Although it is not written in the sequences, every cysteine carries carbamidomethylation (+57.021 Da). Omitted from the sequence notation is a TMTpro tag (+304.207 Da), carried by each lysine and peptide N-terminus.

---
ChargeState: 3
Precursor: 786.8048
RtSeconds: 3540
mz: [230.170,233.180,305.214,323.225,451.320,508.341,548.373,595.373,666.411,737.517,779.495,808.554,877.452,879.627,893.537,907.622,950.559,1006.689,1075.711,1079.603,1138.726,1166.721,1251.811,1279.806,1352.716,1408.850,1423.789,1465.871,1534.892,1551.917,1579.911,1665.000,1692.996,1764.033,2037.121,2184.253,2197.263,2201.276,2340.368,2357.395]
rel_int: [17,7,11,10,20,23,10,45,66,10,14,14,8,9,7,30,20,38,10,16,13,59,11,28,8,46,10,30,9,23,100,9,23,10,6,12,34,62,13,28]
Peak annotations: y1 +K (451.320); y2 +G (508.341); y3 +S (595.373); y4 +A (666.411); y5 +I (779.495); y6 +N (893.537); y7 +G (950.559); y8 +E (1079.603); y10 +CI (1352.716); b1 +K (737.517); b2 +A (808.554); b3 +V (907.622); b4 +V (1006.689); b5 +C (1166.721); b6 +I (1279.806); b7 +E (1408.850); b8 +G (1465.871); b9 +N (1579.911); b10 +I (1692.996); b11 +A (1764.033); a3 (879.627); a5 (1138.726); a6 (1251.811); a9 (1551.917); a10 (1665.000); tag ion (305.214)
Hits:
* KAVVCIEGNIASGK: 99%
Modifications: only the fixed ones
Mass error: +0.1 ppm
Backbone bonds with an ion: 13 of 13
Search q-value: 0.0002
Taxon: Rattus norvegicus
Residues the ladder does not order: none

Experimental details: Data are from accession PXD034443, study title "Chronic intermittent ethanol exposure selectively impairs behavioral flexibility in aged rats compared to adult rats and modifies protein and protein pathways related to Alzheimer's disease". The biological source of the sample is Rattus norvegicus. The sample: material: hippocampus; time: young adult (8 weeks old at start); tmt mix: ethanol gavage and water gavage rats; fraction: 14. Proteolytic enzyme: trypsin. MS used: Q Exactive HF.